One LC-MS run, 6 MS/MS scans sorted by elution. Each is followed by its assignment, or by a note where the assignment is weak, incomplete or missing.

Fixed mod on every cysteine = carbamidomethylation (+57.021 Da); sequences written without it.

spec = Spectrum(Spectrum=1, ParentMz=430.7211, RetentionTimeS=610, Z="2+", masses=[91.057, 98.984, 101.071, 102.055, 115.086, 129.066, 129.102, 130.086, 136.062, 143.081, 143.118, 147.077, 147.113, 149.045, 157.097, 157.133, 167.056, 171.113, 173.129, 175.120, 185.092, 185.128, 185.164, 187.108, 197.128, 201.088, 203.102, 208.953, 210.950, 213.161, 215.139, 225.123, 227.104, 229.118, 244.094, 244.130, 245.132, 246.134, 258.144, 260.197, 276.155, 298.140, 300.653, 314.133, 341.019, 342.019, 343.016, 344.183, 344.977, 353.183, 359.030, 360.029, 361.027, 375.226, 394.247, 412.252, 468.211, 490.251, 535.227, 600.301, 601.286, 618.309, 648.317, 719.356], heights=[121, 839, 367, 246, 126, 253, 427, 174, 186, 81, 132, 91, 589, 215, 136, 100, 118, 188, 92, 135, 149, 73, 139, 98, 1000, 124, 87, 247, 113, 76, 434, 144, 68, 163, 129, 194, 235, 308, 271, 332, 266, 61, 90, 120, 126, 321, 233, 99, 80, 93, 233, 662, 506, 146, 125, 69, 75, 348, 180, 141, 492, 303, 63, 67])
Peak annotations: y1 at 147.11; y5-NH3 at 601.29; a2 at 215.14; y1-H2O at 129.10; immonium Q at 101.07; y4 at 490.25; y5 at 618.31; y2-H2O at 258.14; y2 at 276.16; a1 at 102.06; y1-NH3 at 130.09; y3 at 375.23; b2-H2O at 225.12; y5-H2O at 600.30; b3-H2O at 353.18; y5-H2O²⁺ at 300.65; b4-H2O at 468.21
Proposed peptides:
1. EIQDVEK: 0.99
Backbone bonds with an ion: 5 of 6; From protein: Pole-localizer protein TmaR (tmaR, P0A8M8); Residues: 27-33

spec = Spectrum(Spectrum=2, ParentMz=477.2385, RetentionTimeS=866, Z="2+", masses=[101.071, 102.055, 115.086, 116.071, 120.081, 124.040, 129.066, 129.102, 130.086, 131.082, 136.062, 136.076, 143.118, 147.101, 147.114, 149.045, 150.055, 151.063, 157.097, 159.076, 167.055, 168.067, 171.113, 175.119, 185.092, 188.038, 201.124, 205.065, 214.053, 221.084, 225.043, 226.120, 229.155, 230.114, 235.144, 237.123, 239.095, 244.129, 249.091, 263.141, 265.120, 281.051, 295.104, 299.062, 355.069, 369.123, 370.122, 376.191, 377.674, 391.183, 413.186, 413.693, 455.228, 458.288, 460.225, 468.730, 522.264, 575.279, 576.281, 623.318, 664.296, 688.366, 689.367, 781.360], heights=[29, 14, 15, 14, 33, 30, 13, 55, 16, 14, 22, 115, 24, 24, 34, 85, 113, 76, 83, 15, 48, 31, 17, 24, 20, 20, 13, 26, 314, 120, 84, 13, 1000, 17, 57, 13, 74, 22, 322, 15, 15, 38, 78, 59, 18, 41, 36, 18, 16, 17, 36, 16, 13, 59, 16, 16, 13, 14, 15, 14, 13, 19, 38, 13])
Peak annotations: immonium F at 120.08; a2 at 101.07; y1 at 175.12; b3 at 230.11; p-NH3²⁺ at 468.73; y5 at 623.32; immonium E at 102.06; b2 at 129.07; y4 at 522.26
Proposed peptides:
1. GATTTFAER: 0.60

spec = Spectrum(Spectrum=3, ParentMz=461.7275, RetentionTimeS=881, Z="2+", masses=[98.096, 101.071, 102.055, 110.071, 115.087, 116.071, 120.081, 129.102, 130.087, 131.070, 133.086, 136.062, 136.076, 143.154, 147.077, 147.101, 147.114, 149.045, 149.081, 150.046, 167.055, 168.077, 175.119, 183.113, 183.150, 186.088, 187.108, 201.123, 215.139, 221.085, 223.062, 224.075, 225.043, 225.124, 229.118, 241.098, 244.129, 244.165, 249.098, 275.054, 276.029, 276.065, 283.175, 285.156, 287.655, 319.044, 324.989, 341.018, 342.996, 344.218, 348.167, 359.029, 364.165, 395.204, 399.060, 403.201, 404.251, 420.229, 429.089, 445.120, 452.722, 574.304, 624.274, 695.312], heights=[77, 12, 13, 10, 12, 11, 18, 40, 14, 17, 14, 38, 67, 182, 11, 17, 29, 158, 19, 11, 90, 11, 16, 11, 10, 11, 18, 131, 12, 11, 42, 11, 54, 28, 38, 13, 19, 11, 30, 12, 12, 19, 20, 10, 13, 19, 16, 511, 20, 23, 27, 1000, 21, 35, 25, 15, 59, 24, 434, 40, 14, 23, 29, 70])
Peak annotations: immonium Y at 136.08; y1-H2O at 129.10; y1 at 147.11; y5 at 574.30; y3 at 364.17; y1-NH3 at 130.09; p-H2O²⁺ at 452.72; y5²⁺ at 287.66; a1 at 101.07; b2-H2O at 168.08; b2 at 186.09
Proposed peptides:
1. QGYPIGCK: 0.90
Backbone bonds with an ion: 4 of 7; From protein: Large ribosomal subunit protein uL5 (rplE, P62401); Residues: 81-88

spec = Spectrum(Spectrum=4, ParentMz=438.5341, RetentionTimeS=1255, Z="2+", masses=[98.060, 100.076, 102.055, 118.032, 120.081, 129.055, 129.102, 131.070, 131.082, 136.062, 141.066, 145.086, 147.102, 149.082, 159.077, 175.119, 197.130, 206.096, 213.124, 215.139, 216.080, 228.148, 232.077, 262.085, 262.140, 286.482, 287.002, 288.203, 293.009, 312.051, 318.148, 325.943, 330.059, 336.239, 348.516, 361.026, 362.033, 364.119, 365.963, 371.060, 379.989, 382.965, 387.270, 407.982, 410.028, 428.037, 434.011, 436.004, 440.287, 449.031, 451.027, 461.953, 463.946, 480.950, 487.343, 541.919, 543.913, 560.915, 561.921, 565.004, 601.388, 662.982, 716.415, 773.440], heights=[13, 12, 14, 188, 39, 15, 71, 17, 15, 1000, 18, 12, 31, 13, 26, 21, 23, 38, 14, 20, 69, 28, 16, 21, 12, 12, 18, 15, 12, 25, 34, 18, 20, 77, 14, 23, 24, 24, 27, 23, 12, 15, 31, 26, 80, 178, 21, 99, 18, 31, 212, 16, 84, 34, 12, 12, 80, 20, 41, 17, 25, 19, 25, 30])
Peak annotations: nothing assigned
Proposed peptides: unassigned

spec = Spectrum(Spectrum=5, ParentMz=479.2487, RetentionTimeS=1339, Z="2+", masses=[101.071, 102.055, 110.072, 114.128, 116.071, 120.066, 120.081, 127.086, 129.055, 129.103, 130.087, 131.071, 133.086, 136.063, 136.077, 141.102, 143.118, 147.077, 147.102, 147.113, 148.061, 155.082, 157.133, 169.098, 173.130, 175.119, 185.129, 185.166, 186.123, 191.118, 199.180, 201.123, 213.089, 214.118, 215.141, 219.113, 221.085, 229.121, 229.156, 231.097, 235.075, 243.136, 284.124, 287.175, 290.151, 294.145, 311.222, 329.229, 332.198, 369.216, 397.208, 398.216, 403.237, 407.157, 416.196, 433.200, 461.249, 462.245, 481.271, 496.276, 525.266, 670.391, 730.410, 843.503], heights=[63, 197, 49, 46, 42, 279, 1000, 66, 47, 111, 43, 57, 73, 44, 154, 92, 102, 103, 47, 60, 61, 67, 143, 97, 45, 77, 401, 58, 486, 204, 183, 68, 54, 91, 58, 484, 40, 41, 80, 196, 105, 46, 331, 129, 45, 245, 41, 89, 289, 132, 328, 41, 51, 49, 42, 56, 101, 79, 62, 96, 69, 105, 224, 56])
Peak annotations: nothing assigned
Proposed peptides: no confident match

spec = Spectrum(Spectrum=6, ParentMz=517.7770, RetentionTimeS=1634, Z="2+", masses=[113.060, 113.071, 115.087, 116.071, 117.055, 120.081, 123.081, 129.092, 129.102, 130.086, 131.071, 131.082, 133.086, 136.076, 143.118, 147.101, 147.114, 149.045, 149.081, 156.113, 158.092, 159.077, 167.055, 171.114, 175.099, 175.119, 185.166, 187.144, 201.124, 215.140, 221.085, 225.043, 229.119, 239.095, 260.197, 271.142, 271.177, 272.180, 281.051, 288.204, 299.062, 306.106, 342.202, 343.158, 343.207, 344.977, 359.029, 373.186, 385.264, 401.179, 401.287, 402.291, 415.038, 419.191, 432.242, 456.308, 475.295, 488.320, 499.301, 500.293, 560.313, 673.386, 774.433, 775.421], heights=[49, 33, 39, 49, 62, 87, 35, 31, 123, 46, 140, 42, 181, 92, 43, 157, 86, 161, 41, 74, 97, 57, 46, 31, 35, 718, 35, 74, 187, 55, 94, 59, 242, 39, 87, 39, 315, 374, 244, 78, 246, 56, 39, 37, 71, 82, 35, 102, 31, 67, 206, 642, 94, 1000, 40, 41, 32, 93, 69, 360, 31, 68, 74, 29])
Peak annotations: nothing assigned
Proposed peptides: none found

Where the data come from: Sample origin: Escherichia coli. The study profiles the total proteome and phosphoproteome of Klebsiella pneumoniae grown in iron-limited versus iron-replete M9 minimal medium to understand responses to nutrient limitation. Cultures were grown in quadruplicate, and phosphopeptides were enriched from digested cell lysates. Experimental condition: strain: ATCC 700721; material: cells; treatment: iron replete (10 µM FeSO4); medium: M9 minimal medium; extract: phosphopeptide enrichment (TiO2). The sample was digested using trypsin. Acquisition: HCD on Orbitrap Exploris 240.